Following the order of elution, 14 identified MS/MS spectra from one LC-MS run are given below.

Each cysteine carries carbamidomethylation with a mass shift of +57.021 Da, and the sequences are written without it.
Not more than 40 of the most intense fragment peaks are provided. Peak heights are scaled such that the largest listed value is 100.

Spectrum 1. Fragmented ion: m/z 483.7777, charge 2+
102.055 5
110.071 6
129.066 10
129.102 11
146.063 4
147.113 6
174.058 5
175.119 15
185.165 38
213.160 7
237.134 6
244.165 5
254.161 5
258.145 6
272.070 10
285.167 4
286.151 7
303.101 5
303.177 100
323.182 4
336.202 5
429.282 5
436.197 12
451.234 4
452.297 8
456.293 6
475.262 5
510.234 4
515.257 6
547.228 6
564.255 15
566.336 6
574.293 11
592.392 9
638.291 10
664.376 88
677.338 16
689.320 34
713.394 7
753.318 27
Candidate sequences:
1. PRVVPDQR (0.98)
Assignments:
ion	m/z
y1	175.119
y2	303.177
y4	515.257
y6	713.394
b2	254.161
b4	452.297
b6	664.376
y2-H2O	285.167
y2-NH3	286.151
b2-NH3	237.134
b3-NH3	336.202
parent-NH3++	475.262

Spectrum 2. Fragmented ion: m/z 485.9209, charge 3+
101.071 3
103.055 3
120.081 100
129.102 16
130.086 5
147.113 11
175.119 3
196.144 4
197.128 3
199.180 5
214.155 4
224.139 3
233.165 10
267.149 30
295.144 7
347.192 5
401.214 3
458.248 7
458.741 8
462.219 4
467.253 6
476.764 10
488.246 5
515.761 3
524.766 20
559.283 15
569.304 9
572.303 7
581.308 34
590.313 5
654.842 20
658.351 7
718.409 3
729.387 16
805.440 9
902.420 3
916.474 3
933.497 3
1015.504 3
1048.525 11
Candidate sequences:
1. FFIDQSKKDAEK (0.99)
Assignments:
ion	m/z
y1	147.113
y3	347.192
y4	462.219
y5	590.313
y6	718.409
y7	805.440
y8	933.497
y8++	467.253
y9	1048.525
y9++	524.766
y10++	581.308
y11++	654.842
b2	295.144
y1-H2O	129.102
y1-NH3	130.086
y5-H2O	572.303
y8-NH3	916.474
y8-H2O++	458.248
y8-NH3++	458.741
y9-H2O++	515.761
a2	267.149
imm. Q	101.071
imm. F	120.081

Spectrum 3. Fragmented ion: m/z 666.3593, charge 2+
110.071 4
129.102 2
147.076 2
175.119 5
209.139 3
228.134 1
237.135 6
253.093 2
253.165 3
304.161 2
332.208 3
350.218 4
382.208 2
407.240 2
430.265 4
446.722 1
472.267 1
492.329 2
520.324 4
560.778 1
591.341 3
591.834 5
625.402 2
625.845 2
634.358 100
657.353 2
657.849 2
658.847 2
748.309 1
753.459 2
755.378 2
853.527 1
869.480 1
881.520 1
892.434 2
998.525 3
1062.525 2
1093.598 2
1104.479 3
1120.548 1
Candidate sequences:
1. IRELLQQM(+15.99)ER (0.90)
Assignments:
ion	m/z
y1	175.119
y2	304.161
y8	1062.525
b5	625.402
b6	753.459
b7	881.520
y7-CH4SO	869.480
y8-CH4SO	998.525
b2-NH3	253.165
b3-NH3	382.208
b9-CH4SO	1093.598
a7	853.527
parent-CH4SO++	634.358
parent-H2O++	657.353
parent-NH3++	657.849

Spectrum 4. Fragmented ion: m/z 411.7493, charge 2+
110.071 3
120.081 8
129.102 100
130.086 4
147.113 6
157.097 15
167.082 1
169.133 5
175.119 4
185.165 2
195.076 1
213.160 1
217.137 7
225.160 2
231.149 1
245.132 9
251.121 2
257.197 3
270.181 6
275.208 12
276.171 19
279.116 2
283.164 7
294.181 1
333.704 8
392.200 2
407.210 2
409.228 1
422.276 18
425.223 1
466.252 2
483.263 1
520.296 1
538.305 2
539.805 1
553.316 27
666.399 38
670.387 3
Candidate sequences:
1. GVLMFKK (0.99)
Assignments:
ion	m/z
y1	147.113
y2	275.208
y3	422.276
y4	553.316
y5	666.399
y5++	333.704
b2	157.097
b3	270.181
y1-NH3	130.086
y2-H2O	257.197
a2	129.102
internal-VL-CO	185.165
internal-VL	213.160
internal-LM-CO	217.137
internal-LM	245.132
internal-MF-CO	251.121
internal-FK	276.171
internal-MF	279.116
internal-LMF	392.200
internal-MFK	407.210
internal-LMFK	520.296
imm. F	120.081

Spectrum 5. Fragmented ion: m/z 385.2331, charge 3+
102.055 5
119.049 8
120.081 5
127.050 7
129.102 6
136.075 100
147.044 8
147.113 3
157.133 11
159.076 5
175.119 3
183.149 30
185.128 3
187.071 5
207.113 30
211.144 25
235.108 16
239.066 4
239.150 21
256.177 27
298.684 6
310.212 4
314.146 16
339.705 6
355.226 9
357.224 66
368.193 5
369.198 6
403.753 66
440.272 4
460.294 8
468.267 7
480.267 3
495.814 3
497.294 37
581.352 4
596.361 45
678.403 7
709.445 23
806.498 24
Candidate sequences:
1. YALPLVGHRK (0.99)
Assignments:
ion	m/z
y1	147.113
y3	440.272
y4	497.294
y5	596.361
y5++	298.684
y6	709.445
y6++	355.226
y7	806.498
y7++	403.753
y8++	460.294
y9++	495.814
b2	235.108
y1-H2O	129.102
y4-NH3	480.267
a2	207.113
internal-AL-CO	157.133
internal-LP-CO	183.149
internal-AL	185.128
internal-LP	211.144
internal-PLV	310.212
imm. Y	136.075

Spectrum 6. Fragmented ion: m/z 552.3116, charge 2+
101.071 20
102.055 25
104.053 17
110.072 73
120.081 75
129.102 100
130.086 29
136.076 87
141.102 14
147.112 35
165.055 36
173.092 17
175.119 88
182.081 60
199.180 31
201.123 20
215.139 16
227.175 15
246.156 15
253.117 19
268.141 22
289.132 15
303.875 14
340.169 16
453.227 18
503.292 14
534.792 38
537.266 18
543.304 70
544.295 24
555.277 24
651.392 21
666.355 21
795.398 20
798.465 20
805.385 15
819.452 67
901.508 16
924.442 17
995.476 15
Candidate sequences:
1. QRGPLVFMR (0.98)
Assignments:
ion	m/z
y1	175.119
y3	453.227
y7	819.452
b6	651.392
b7	798.465
y2-NH3	289.132
b2-NH3	268.141
a1	101.071
parent-H2O++	543.304
imm. M	104.053
imm. F	120.081

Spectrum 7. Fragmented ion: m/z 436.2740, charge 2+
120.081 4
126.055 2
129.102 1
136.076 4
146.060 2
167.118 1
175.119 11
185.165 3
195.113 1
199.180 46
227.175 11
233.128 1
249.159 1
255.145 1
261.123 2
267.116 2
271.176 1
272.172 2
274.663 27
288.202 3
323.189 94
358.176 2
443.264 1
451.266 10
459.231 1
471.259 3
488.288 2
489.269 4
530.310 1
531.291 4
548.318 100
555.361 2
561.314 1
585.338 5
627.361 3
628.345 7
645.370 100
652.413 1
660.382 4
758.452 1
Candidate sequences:
1. LLPPYLR (0.99)
Assignments:
ion	m/z
y1	175.119
y2	288.202
y3	451.266
y4	548.318
y4++	274.663
y5	645.370
y5++	323.189
y6	758.452
b2	227.175
y2-NH3	271.176
y4-H2O	530.310
y4-NH3	531.291
y5-NH3	628.345
a2	199.180
internal-PP-CO	167.118
internal-PP	195.113
internal-PY-CO	233.128
internal-PY	261.123
internal-PPY	358.176
internal-LPPY	471.259
imm. Y	136.076

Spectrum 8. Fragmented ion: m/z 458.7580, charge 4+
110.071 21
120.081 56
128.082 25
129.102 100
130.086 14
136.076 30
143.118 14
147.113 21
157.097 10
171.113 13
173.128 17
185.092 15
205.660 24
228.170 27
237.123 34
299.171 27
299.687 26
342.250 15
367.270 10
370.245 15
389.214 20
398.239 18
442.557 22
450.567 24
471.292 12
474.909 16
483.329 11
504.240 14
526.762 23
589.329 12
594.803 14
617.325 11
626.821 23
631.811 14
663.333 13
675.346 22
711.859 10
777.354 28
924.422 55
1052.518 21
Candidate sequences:
1. IKAAVPSIKFCLDNGAK (0.99)
Assignments:
ion	m/z
y1	147.113
y4	389.214
y5	504.240
y6	617.325
y7	777.354
y8	924.422
y9	1052.518
y9++	526.762
y11++	626.821
y12++	675.346
y12+++	450.567
b5	483.329
y1-H2O	129.102
y1-NH3	130.086
internal-KAAV	370.245
imm. F	120.081

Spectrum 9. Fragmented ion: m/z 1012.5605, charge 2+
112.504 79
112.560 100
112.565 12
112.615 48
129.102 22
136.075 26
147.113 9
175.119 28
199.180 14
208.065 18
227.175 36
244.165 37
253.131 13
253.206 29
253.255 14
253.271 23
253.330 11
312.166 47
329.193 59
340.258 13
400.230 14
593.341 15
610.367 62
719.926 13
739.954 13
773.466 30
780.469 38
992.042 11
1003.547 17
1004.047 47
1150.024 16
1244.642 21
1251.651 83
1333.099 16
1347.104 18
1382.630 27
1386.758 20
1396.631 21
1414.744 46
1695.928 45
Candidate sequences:
1. ILIYNRPNMEAVPLAPGR (0.90)
Assignments:
ion	m/z
y1	175.119
y3	329.193
y4	400.230
y6	610.367
y8	780.469
y12	1251.651
b2	227.175
b3	340.258
b6	773.466
b10	1244.642
b12	1414.744
b15	1695.928
y3-NH3	312.166
y6-NH3	593.341
a2	199.180
a12	1386.758
parent-H2O++	1003.547
parent-NH3++	1004.047
imm. Y	136.075

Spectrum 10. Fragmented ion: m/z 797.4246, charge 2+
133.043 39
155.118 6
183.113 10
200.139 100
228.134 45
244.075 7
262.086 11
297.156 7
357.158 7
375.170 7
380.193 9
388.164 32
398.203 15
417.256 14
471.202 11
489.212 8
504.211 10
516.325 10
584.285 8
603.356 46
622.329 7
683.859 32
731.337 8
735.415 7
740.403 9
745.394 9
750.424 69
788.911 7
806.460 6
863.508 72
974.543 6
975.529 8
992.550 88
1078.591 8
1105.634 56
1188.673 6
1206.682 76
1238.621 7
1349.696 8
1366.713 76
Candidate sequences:
1. NLCTLELFSVNRK (0.99)
Assignments:
ion	m/z
y3	417.256
y4	516.325
y5	603.356
y6	750.424
y7	863.508
y8	992.550
y9	1105.634
y10	1206.682
y11	1366.713
y11++	683.859
y12++	740.403
b2	228.134
b3	388.164
b4	489.212
b6	731.337
y8-H2O	974.543
y8-NH3	975.529
y10-H2O	1188.673
y11-NH3	1349.696
b4-H2O	471.202
b5-H2O	584.285
a2	200.139
parent-NH3++	788.911
internal-CT-H2O	244.075
internal-CT	262.086
internal-LCT-H2O	357.158
internal-LCT	375.170
internal-CTLE	504.211
imm. C(cam)	133.043

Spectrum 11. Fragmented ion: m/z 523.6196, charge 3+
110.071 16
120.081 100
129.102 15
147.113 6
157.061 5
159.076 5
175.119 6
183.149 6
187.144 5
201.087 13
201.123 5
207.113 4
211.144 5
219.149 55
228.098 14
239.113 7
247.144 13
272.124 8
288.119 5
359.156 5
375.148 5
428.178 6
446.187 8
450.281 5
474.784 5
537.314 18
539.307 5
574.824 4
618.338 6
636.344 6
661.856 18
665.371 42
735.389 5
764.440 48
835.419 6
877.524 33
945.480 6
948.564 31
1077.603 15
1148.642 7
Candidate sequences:
1. VFSSAEALVQSFRK (0.99)
Assignments:
ion	m/z
y1	147.113
y3	450.281
y4	537.314
y5	665.371
y6	764.440
y7	877.524
y8	948.564
y8++	474.784
y9	1077.603
y9++	539.307
y10	1148.642
y10++	574.824
y11++	618.338
y12++	661.856
y13++	735.389
b2	247.144
y1-H2O	129.102
a2	219.149
internal-SA	159.076
internal-AE	201.087
internal-AEA	272.124
internal-SAE	288.119
internal-SAEA	359.156
internal-SSAE	375.148
imm. F	120.081

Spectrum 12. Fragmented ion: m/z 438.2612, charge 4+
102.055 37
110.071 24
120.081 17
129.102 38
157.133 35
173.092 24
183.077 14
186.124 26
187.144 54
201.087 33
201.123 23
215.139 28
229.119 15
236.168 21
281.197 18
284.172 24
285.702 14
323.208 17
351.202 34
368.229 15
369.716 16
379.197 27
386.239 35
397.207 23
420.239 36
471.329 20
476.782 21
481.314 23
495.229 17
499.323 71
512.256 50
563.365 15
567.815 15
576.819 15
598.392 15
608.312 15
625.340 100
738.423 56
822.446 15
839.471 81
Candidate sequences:
1. GKISIVEALTLLNNHK (0.99)
Assignments:
ion	m/z
y2	284.172
y4	512.256
y5	625.340
y6	738.423
y6++	369.716
y7	839.471
y7++	420.239
y8++	476.782
y10++	576.819
b2	186.124
b4	386.239
b5	499.323
b6	598.392
y1-H2O	129.102
y4-NH3	495.229
y5-NH3	608.312
y7-NH3	822.446
y10-H2O++	567.815
b3-H2O	281.197
b4-H2O	368.229
b5-H2O	481.314
a5	471.329
internal-EA-CO	173.092
internal-EA-H2O	183.077
internal-LT-CO	187.144
internal-EA	201.087
internal-IS	201.123
internal-LT	215.139
internal-VE	229.119
imm. E	102.055
imm. H	110.071

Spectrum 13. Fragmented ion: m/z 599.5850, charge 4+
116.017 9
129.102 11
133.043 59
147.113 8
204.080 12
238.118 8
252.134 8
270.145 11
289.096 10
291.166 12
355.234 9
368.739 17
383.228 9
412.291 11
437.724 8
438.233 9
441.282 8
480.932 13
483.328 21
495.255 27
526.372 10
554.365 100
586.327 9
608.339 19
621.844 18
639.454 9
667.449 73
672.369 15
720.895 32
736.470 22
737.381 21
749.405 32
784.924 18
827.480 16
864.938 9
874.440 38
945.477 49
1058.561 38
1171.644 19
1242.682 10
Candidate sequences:
1. KGLIAAICAGPTALLAHEIGFGSK (0.99)
Assignments:
ion	m/z
y1	147.113
y3	291.166
y4	438.233
y5	495.255
y6	608.339
y7	737.381
y8	874.440
y8++	437.724
y9	945.477
y10	1058.561
y11	1171.644
y11++	586.327
y12	1242.682
y12++	621.844
y13++	672.369
y14++	720.895
y14+++	480.932
y15++	749.405
y16++	784.924
y17++	864.938
b4	412.291
b5	483.328
b6	554.365
b7	667.449
b8	827.480
y1-H2O	129.102
a6	526.372
a7	639.454
internal-PTA-H2O	252.134
internal-PTA	270.145
internal-CAG	289.096
internal-GLIA	355.234
internal-PTAL	383.228
imm. C(cam)	133.043

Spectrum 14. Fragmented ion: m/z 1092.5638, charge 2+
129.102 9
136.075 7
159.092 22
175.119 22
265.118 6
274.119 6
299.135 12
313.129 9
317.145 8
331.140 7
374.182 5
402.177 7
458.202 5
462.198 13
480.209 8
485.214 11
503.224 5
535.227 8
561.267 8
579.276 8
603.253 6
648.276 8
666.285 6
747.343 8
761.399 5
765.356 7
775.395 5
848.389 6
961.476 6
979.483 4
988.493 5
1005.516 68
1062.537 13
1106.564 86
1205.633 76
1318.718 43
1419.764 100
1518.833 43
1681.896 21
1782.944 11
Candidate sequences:
1. WSGATYVTLVTPFLLNMDR (0.98)
Assignments:
ion	m/z
y1	175.119
y4	535.227
y6	761.399
y8	1005.516
y9	1106.564
y10	1205.633
y11	1318.718
y12	1419.764
y13	1518.833
y14	1681.896
y15	1782.944
b2	274.119
b3	331.140
b4	402.177
b5	503.224
b6	666.285
b7	765.356
b9	979.483
y8-NH3	988.493
b3-H2O	313.129
b5-H2O	485.214
b6-H2O	648.276
b7-H2O	747.343
b8-H2O	848.389
b9-H2O	961.476
a4	374.182
internal-TY	265.118
internal-SGAT	317.145
imm. Y	136.075
imm. W	159.092

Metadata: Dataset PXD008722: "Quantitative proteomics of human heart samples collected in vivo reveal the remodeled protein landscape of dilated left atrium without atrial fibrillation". In terms of species, the sample is from Homo sapiens. Experimental condition: material: right atrium biopsy; clinical group: mitral valve regurgitation; fraction: 6. Digestion enzyme: trypsin. The peptide ions were fragmented by HCD; the mass spectrometer was Q Exactive.